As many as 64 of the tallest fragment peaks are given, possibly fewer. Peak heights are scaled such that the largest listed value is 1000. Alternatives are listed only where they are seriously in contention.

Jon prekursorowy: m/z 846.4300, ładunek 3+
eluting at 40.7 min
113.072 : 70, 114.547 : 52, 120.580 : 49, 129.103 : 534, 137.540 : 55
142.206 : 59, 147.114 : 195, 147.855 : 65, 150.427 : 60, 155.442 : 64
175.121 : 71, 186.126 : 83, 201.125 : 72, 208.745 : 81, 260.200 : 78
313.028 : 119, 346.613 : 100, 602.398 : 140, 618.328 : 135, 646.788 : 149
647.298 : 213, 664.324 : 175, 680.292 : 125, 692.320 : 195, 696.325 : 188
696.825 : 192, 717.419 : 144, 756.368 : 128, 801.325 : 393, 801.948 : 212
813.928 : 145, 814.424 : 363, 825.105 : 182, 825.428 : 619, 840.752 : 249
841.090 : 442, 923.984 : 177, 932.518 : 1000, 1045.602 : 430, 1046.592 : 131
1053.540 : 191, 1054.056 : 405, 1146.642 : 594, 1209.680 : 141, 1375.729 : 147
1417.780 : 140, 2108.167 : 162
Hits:
  GMDKM[Oxidation]IQDGKGDVTITNDGATILK | high, 85%
  GM[Oxidation]DKMIQDGKGDVTITNDGATILK | very low, 10%
The site of the modification is ambiguous.
Modified residues: oxidation on M5
Formula: C105H181N29O39S2
Calculated monoisotopic mass: 2536.2513 Da
Precursor mass error: +6.6 ppm
Backbone bonds with an ion: 12 of 23
From protein: T-complex protein 1 subunit delta (CCT4, P50991)
Residues: 56-79
Neutral mass: 2536.268 Da
Residues the ladder does not order: G1-K4, M5-I6, Q7-D8, G9-K10, G11-D12, T16-N17, G19-I22
Explained peaks (first sequence):
113.072 : 70 = n/a, 114.547 : 52 = n/a, 120.580 : 49 = n/a, 129.103 : 534 = y1-H2O, 137.540 : 55 = n/a
142.206 : 59 = n/a, 147.114 : 195 = y1, 147.855 : 65 = n/a, 150.427 : 60 = n/a, 155.442 : 64 = n/a
175.121 : 71 = n/a, 186.126 : 83 = int(GK), 201.125 : 72 = int(VT), 208.745 : 81 = n/a, 260.200 : 78 = y2
313.028 : 119 = n/a, 346.613 : 100 = n/a, 602.398 : 140 = y6, 618.328 : 135 = n/a, 646.788 : 149 = b12++
647.298 : 213 = n/a, 664.324 : 175 = a6, 680.292 : 125 = n/a, 692.320 : 195 = b6, 696.325 : 188 = b13++
696.825 : 192 = b13++ isotope, 717.419 : 144 = y7, 756.368 : 128 = n/a, 801.325 : 393 = n/a, 801.948 : 212 = y16++
813.928 : 145 = n/a, 814.424 : 363 = y8-NH3, 825.105 : 182 = precursor-CH4SO+++, 825.428 : 619 = n/a, 840.752 : 249 = precursor-NH3+++
841.090 : 442 = precursor-NH3+++ isotope, 923.984 : 177 = n/a, 932.518 : 1000 = y9, 1045.602 : 430 = y10, 1046.592 : 131 = n/a
1053.540 : 191 = y20++, 1054.056 : 405 = n/a, 1146.642 : 594 = y11, 1209.680 : 141 = n/a, 1375.729 : 147 = n/a
1417.780 : 140 = y14, 2108.167 : 162 = n/a

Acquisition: Sample species: Homo sapiens. Protease: trypsin. The technique used to fragment the peptides was HCD.